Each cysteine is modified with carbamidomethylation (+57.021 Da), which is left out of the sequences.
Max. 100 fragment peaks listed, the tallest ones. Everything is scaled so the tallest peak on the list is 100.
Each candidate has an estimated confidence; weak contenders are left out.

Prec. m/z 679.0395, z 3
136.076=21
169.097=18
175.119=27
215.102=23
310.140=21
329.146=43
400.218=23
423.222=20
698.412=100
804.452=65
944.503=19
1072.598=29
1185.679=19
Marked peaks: [(175.119, "y1"), (944.503, "y8"), (1072.598, "y9"), (1185.679, "y10"), (698.412, "y12^2+"), (804.452, "y14^2+"), (215.102, "b2"), (329.146, "b3"), (310.140, "PDP internal"), (423.222, "PDPI internal")]
Plausible peptides:
#1 VDNVPDPIIKEADDIILR | 90%
Modified residues: none
Elemental formula: C90H151N23O30
Mass error: -1.5 ppm
Share of listed intensity explained: 86%
Bonds covered: 8 of 17
Stretches of unproven order: V1-D2, P5-D6, P7-I8, E11-L17

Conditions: Metaproteomic analysis of biological traces recovered from historical garments to identify proteins from humans, microbes and other organisms. Thirteen textile samples were analysed. Protease used: trypsin. The instrument in this experiment was Orbitrap Astral.